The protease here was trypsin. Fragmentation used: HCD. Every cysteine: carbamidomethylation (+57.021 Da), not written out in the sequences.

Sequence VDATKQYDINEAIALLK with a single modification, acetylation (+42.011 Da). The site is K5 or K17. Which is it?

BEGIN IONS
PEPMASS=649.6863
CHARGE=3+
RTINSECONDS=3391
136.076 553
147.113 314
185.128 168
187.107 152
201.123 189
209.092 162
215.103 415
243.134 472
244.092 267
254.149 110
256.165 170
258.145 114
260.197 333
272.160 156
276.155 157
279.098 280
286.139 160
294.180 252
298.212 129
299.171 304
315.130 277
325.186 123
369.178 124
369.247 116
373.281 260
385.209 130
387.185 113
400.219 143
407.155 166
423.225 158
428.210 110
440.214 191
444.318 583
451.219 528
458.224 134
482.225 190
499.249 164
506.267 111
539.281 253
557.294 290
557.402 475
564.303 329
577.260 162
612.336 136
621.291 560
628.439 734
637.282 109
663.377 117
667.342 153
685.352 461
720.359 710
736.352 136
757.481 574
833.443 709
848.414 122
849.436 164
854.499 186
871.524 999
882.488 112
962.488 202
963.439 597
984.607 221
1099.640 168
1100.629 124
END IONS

VDATK(ac)QYDINEAIALLK, modified at K5. It is K5, and not K17, that fits y6 at 628.439, y8 at 871.524 and b8 at 963.439.

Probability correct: 90%
Ion assignments:
Y immonium 136.076
y1 147.113
internal-AI 185.128
a2 187.107
b2 215.103
internal-NE 244.092
internal-TK(ac)-18 254.149
internal-AIA 256.165
a3 258.145
y2 260.197
internal-TK(ac) 272.160
internal-YD 279.098
b3 286.139
internal-IAL 298.212
internal-K(ac)Q 299.171
internal-NEA 315.130
b4-18 369.178
internal-AIAL 369.247
y3 373.281
internal-EAIA 385.209
b4 387.185
internal-TK(ac)Q 400.219
internal-QYD 407.155
y4 444.318
internal-DATK(ac) 458.224
b8^2 482.225
b5-18 539.281
b5 557.294
y5 557.402
internal-K(ac)QYD 577.260
y6 628.439
b6-18 667.342
b6 685.352
y7 757.481
b7 848.414
y8-17 854.499
y8 871.524
b8 963.439
y9 984.607
y10 1099.640